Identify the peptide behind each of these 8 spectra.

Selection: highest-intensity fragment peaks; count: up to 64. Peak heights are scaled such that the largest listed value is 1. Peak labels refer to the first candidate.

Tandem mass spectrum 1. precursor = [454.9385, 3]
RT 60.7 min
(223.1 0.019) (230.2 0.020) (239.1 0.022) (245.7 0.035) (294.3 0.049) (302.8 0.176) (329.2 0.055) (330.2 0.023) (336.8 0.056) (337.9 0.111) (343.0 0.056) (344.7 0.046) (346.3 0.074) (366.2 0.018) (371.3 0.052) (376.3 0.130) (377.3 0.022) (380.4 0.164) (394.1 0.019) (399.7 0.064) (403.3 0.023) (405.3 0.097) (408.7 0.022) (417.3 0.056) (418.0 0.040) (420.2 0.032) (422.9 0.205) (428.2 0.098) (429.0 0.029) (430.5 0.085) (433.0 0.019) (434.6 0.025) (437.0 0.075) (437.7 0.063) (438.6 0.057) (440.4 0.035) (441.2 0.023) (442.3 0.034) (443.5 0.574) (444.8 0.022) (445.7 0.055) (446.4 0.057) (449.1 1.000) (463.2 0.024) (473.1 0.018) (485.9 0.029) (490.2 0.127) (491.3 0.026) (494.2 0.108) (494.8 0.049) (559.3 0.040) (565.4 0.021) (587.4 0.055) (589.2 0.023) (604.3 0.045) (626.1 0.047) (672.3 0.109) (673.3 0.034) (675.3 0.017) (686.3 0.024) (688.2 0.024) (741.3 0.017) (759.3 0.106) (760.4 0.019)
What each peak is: 376.3 (y1 +K[+229.1629]) | 490.2 (y2 +N) | 604.3 (y3 +N) | 302.8 (y3++) | 559.3 (b3 +[+229.1629]-TID) | 672.3 (b4 +L) | 759.3 (b5 +S) | 380.4 (b5++) | 494.2 (b7++ +NN) | 428.2 (b6-H2O++) | 449.1 (precursor-H2O+++) | 377.3 (y1 13C) | 491.3 (y2 13C) | 760.4 (b5 13C)
Top hit: [+229.1629]-TIDLSNNK[+229.1629]
Probability correct: 98%

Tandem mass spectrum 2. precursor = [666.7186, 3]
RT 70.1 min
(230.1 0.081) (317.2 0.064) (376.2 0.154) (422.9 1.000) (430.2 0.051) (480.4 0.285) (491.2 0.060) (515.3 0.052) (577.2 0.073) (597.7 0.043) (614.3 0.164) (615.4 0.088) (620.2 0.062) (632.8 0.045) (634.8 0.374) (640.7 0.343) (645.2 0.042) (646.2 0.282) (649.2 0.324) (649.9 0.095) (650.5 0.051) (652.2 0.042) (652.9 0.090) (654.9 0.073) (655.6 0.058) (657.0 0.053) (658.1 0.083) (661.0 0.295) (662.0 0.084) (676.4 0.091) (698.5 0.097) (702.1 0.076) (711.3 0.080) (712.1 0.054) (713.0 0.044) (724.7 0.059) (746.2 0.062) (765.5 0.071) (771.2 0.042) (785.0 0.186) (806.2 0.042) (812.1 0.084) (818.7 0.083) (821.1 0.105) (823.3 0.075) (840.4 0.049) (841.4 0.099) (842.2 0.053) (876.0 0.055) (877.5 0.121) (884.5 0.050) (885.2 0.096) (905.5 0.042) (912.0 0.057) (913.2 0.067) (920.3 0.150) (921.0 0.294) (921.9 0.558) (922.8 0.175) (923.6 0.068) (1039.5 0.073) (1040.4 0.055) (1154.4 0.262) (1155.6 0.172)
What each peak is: 376.2 (y1 +K[+229.1629]) | 422.9 (y5++) | 480.4 (y6++ +D) | 711.3 (y10++) | 785.0 (y11++ +F) | 841.4 (y12++ +L) | 317.2 (b1 +[+229.1629]-S) | 430.2 (b2 +L) | 577.2 (b3 +F) | 676.4 (b4 +V) | 823.3 (b5 +F) | 1039.5 (b7 +SE) | 1154.4 (b8 +D) | 634.8 (b9++ +N) | 812.1 (b12++ +VVR) | 515.3 (y2-NH3) | 652.9 (y9-H2O++) | 661.0 (precursor-H2O+++) | 1040.4 (b7 13C)
Top hit: [+229.1629]-SLFVFSEDNVVRK[+229.1629]
Probability correct: 99%

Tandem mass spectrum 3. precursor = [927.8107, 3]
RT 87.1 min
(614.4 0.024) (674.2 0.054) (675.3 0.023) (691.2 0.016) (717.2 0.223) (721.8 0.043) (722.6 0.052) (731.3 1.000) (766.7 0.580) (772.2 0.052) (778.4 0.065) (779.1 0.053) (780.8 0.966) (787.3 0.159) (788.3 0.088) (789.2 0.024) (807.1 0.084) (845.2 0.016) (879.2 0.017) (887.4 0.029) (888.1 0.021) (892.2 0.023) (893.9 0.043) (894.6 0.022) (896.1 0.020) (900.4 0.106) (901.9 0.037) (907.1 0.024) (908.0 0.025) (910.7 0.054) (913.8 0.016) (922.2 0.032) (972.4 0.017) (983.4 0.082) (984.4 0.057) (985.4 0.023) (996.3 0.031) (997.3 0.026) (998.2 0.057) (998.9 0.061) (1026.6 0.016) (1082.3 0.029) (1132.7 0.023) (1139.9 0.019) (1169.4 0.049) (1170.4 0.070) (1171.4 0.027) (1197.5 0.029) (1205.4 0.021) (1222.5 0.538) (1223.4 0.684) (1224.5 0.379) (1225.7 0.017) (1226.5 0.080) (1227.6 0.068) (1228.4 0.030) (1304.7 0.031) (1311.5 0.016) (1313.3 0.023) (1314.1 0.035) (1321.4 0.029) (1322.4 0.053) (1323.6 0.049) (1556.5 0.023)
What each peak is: 691.2 (y6) | 996.3 (y9 +SAF) | 1222.5 (y11 +PE) | 778.4 (y14++ +PHV) | 807.1 (y15++ +G) | 900.4 (y16++ +W) | 787.3 (b5) | 983.4 (b7 +PV) | 1226.5 (b9 +WG) | 731.3 (b11++ +PH) | 780.8 (b12++ +V) | 788.3 (b5 13C) | 984.4 (b7 13C) | 1227.6 (b9 13C)
Top hit: [+229.1629]-C[+57.0215]NGLLPVWGPHVPESAFATC[+57.0215]LAR
Probability correct: 99%

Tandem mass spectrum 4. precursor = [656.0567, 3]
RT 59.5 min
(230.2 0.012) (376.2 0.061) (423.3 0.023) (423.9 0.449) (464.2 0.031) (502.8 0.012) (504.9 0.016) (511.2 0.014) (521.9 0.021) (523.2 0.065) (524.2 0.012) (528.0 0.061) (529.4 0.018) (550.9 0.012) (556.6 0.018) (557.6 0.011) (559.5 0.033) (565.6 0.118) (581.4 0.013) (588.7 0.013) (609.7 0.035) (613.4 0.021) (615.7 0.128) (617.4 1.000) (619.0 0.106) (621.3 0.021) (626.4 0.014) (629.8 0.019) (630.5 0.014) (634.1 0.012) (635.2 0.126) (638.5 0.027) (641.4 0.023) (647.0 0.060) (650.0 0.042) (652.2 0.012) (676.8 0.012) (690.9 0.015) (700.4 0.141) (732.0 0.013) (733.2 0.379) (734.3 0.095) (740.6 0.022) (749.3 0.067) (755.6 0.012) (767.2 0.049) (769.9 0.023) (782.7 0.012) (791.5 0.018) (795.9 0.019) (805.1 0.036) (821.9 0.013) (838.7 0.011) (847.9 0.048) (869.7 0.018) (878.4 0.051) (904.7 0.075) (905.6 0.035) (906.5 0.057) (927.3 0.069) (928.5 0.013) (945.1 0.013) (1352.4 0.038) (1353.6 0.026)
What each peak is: 376.2 (y1 +K[+229.1629]) | 733.2 (y4 +PME) | 621.3 (y9++) | 617.4 (b9++) | 734.3 (y4 13C)
Top hit: [+229.1629]-LILRPQAPDPMEK[+229.1629]
Probability correct: 95%

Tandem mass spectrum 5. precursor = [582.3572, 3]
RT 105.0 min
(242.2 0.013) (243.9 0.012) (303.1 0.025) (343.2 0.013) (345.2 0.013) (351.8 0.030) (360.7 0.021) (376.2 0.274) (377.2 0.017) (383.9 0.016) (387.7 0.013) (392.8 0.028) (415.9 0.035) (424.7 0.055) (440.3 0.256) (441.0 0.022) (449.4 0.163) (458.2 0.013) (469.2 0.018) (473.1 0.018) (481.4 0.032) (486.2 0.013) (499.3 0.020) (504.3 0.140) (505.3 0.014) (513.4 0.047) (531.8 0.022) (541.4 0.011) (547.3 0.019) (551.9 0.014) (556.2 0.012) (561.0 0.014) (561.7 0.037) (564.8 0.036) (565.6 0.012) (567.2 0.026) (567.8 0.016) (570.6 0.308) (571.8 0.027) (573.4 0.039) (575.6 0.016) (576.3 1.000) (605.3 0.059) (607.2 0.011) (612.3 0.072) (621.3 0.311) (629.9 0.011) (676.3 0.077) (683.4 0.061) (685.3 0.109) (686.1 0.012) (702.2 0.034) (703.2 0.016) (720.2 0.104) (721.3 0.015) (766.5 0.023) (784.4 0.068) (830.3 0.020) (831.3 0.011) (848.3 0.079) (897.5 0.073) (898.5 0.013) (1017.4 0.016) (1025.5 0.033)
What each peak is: 376.2 (y1 +K[+229.1629]) | 504.3 (y2 +Q) | 605.3 (y3 +T) | 303.1 (y3++) | 720.2 (y4 +D) | 360.7 (y4++) | 848.3 (y5 +Q) | 424.7 (y5++) | 531.8 (y7++ +TL) | 567.2 (y8++ +A) | 499.3 (b3 +[+229.1629]-VGL) | 612.3 (b4 +L) | 683.4 (b5 +A) | 784.4 (b6 +T) | 392.8 (b6++) | 897.5 (b7 +L) | 449.4 (b7++) | 1025.5 (b8 +Q) | 513.4 (b8++) | 570.6 (b9++ +D) | 621.3 (b10++ +T) | 685.3 (b11++ +Q) | 702.2 (y4-H2O) | 766.5 (b6-H2O) | 440.3 (b7-H2O++) | 676.3 (b11-H2O++) | 576.3 (precursor-H2O+++) | 377.2 (y1 13C) | 505.3 (y2 13C) | 703.2 (y4-H2O 13C) | 721.3 (y4 13C) | 898.5 (b7 13C)
Top hit: [+229.1629]-VGLLATLQDTQK[+229.1629]
Probability correct: 99%

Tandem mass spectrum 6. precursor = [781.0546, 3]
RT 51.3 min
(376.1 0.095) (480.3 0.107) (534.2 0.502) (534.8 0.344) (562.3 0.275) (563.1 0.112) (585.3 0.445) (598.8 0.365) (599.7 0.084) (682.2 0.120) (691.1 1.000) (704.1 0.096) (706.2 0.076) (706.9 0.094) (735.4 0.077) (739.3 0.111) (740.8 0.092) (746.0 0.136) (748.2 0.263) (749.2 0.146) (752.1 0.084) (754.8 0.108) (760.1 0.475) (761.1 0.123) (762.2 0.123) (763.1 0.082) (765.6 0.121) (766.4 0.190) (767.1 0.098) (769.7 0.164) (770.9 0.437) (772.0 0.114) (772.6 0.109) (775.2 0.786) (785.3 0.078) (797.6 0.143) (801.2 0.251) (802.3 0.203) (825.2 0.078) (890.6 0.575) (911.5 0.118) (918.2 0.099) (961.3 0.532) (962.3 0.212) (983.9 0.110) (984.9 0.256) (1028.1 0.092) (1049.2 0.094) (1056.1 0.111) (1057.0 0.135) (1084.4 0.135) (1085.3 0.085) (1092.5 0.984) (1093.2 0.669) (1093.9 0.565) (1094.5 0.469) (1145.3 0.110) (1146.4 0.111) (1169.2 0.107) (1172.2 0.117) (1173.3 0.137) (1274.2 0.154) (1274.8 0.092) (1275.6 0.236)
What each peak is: 376.1 (y1 +K[+229.1629]) | 562.3 (y2 +W) | 691.1 (y3 +E) | 748.2 (y4 +G) | 534.2 (y6++ +YR) | 598.8 (y7++ +E) | 735.4 (y10++ +SGE) | 1028.1 (y15++) | 785.3 (b5) | 1145.3 (b9) | 1274.2 (b10 +E) | 797.6 (b12++ +YR) | 890.6 (b14++ +GE) | 767.1 (b5-H2O) | 775.2 (precursor-H2O+++) | 563.1 (y2 13C) | 749.2 (y4 13C)
Top hit: [+229.1629]-GSFTYSSGEEYRGEWK[+229.1629]
Probability correct: 99%

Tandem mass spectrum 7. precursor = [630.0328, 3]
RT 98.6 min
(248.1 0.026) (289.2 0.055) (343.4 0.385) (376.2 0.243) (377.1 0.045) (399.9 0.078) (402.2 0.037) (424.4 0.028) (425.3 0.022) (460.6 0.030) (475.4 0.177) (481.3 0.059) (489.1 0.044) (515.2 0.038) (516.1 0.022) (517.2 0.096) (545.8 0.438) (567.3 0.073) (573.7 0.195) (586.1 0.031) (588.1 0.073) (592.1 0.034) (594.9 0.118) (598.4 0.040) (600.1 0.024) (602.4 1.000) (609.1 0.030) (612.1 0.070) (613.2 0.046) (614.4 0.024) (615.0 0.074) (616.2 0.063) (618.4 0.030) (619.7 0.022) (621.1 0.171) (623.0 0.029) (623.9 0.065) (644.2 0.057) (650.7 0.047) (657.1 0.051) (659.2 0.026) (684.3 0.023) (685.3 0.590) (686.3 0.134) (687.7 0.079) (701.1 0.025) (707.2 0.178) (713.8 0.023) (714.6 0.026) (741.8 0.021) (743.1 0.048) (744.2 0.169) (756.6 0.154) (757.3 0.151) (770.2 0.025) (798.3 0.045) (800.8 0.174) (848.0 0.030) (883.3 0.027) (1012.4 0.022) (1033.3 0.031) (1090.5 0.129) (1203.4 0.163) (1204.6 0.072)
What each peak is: 376.2 (y1 +K[+229.1629]) | 475.4 (y2 +V) | 685.3 (y4 +PI) | 343.4 (y4++) | 594.9 (y8++) | 586.1 (b4) | 701.1 (b5 +D) | 481.3 (b7++ +FL) | 1090.5 (b8 +E) | 545.8 (b8++) | 1203.4 (b9 +L) | 602.4 (b9++) | 650.7 (b10++ +P) | 707.2 (b11++ +I) | 756.6 (b12++ +V) | 377.1 (y1 13C) | 686.3 (y4 13C) | 1204.6 (b9 13C)
Top hit: [+229.1629]-DSPGDFLELPIVK[+229.1629]
Probability correct: 99%

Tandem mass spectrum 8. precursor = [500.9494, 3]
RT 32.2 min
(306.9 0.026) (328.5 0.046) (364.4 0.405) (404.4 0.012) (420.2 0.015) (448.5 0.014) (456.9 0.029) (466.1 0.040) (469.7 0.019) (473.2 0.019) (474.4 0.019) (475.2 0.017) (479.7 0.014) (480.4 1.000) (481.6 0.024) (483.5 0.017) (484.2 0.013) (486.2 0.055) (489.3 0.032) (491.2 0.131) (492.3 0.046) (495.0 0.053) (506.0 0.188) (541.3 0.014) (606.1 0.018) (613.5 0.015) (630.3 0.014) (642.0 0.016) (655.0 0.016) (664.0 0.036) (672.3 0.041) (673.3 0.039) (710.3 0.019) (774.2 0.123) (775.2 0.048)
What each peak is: 491.2 (y5) | 774.2 (y8 +PAD) | 364.4 (b4++) | 506.0 (b7++ +PAD) | 664.0 (b11++) | 495.0 (precursor-H2O+++) | 492.3 (y5 13C) | 775.2 (y8 13C)
Top hit: [+229.1629]-LLRDPADASGTR
Probability correct: 99%

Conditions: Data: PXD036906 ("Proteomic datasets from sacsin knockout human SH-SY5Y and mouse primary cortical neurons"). In terms of species, the sample is from Mus musculus. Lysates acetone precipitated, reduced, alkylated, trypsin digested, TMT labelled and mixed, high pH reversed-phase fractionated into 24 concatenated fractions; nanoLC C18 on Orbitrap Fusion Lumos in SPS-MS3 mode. Digestion protease: trypsin. Ion dissociation was performed by CID. Expect fragment mass errors of up to 0.5 m/z.